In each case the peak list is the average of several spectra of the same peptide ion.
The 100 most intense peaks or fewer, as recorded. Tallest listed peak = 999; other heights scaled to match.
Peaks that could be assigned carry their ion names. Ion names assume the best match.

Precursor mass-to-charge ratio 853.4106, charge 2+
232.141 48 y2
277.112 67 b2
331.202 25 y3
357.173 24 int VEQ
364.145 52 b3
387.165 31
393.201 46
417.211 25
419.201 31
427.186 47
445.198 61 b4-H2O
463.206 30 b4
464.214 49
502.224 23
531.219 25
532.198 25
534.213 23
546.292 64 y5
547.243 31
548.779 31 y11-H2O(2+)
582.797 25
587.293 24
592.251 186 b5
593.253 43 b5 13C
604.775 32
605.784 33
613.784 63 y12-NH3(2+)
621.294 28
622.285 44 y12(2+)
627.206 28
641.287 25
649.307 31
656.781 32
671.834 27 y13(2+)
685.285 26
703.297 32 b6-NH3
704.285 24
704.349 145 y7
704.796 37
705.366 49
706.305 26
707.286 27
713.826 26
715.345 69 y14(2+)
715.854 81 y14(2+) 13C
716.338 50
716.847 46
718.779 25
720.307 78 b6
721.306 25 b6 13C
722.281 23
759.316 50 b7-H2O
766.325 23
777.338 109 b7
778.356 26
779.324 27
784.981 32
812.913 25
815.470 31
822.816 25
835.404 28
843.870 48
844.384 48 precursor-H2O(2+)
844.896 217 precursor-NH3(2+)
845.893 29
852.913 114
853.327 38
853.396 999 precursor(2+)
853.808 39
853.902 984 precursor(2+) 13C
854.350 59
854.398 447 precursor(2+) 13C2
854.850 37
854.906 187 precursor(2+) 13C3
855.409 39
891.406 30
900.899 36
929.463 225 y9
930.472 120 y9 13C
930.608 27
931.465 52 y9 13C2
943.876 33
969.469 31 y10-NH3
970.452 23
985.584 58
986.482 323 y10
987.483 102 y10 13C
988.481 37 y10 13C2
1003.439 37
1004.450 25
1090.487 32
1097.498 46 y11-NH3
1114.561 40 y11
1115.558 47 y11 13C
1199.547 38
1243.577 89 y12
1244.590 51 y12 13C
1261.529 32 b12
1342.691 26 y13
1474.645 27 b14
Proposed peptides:
#1 FESVEQGPQGTTNVGR	99%
Molecular formula: C71H112N22O27
Theoretical neutral mass: 1704.8067 Da
Matched intensity: 74%
Backbone bonds with an ion: 11 of 15
Residues whose order the peaks leave open: F1-E2, P8-Q9, G10-T11, G15-R16

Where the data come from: The specimen is from Zea mays. For these spectra the fragmentation method was CID.